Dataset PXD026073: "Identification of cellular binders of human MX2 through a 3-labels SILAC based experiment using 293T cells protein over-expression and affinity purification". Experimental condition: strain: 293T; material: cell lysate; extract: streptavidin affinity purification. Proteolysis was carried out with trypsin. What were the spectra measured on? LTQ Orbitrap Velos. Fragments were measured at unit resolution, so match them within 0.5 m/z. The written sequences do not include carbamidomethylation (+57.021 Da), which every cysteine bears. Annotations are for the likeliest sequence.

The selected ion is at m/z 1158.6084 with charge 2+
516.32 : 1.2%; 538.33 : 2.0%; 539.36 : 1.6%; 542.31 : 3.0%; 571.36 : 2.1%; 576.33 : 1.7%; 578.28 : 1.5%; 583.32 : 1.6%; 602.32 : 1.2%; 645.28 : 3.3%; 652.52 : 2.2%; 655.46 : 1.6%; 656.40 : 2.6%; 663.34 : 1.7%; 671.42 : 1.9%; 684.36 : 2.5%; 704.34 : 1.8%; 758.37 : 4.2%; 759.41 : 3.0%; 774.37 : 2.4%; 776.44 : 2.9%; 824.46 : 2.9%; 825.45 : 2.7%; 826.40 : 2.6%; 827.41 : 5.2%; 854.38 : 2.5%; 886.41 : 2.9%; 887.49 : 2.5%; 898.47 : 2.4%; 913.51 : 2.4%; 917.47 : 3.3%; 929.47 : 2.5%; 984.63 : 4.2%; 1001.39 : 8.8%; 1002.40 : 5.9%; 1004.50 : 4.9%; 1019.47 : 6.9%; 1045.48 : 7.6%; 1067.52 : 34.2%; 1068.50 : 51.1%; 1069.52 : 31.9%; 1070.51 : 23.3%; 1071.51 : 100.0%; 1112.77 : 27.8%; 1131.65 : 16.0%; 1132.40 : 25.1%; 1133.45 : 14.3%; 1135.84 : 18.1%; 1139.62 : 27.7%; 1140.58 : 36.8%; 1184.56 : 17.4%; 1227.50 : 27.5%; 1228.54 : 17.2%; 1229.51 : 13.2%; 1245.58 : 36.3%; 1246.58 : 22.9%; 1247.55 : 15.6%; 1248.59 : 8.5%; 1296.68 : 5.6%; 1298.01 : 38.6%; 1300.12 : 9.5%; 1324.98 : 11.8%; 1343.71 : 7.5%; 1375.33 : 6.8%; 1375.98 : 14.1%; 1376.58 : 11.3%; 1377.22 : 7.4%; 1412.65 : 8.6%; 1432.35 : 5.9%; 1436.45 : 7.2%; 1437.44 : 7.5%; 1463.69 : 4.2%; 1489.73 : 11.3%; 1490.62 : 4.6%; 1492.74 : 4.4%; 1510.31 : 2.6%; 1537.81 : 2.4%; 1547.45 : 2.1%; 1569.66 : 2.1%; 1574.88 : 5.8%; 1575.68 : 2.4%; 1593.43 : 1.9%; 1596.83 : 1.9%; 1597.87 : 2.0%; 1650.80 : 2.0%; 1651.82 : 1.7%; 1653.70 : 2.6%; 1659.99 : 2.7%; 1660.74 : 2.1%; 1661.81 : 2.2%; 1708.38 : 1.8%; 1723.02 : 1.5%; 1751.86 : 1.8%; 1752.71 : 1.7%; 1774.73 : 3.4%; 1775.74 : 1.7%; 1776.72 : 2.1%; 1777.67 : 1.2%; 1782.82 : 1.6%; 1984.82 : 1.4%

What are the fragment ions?
y4: 542.31
b5-18: 645.28
y5: 656.40
b6-18: 758.37
b6: 776.44
y7: 827.41
b7-18: 886.41
b8-18: 1001.39
b8: 1019.47
y9: 1071.51
b9: 1132.40
b9+i: 1133.45
y10: 1184.56
b10-18: 1227.50
b10: 1245.58
b10+i: 1246.58
y12: 1412.65
b12: 1489.73
b12+i: 1490.62
b14: 1660.74
b14+i: 1661.81
b15: 1774.73
b15+i: 1775.74

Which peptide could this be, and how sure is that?
SIFWELQDIIPFGNNPIFR(+10)
Est. probability: 99%